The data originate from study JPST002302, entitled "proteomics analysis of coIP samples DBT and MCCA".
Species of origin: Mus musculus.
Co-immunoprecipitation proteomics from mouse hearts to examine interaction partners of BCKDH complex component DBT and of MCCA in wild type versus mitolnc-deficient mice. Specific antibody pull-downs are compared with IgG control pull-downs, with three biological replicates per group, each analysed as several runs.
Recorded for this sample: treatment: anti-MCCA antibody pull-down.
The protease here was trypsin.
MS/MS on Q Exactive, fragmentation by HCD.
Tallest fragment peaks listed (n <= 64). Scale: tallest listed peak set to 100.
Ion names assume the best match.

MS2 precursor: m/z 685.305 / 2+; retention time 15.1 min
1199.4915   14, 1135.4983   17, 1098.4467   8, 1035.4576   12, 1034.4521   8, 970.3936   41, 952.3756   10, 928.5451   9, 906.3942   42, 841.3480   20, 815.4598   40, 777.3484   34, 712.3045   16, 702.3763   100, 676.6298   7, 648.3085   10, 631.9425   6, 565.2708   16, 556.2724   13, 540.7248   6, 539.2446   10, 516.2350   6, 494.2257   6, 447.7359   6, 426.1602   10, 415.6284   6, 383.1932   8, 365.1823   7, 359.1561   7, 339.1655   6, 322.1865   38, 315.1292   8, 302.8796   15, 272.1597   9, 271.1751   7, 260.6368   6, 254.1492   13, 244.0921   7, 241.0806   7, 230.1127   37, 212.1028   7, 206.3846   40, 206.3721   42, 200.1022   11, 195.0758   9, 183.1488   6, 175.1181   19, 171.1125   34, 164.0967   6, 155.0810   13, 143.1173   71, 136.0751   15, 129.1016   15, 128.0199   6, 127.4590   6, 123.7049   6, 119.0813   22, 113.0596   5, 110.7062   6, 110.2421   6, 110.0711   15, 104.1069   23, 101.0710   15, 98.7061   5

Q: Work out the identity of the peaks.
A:
101.0710	immonium Q
143.1173	a_2
171.1125	b_2
175.1181	y_1
254.1492	b_3-H2O
272.1597	b_3
322.1865	y_2
359.1561	internal TQE
383.1932	b_4-NH3
540.7248	y_8-H2O++
565.2708	y_4
648.3085	y_5-CH4SO
712.3045	y_5
777.3484	y_6-CH4SO
841.3480	y_6
906.3942	y_7-CH4SO
952.3756	y_7-H2O
970.3936	y_7
1034.4521	y_8-CH4SO
1098.4467	y_8
1135.4983	y_9-CH4SO
1199.4915	y_9

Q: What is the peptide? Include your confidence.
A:
#1 GITQEQ(+0.98)M(+15.99)NEFR, 0.99